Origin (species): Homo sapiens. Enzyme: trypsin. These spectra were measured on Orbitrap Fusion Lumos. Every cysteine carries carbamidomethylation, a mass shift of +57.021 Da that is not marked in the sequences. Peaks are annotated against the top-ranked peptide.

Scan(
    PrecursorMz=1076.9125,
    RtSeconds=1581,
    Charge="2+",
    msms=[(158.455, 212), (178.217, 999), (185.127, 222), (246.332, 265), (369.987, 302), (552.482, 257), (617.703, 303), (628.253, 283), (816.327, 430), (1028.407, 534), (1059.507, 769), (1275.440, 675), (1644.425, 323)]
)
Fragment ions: {"y6": 816.327, "y8": 1028.407, "y10": 1275.440}
Peptide candidates: {"VKCDM[Oxidation]EVSCPDGYTCCR": "60%", "another sequence or form": "40%"}
Observed mass: 2151.810 Da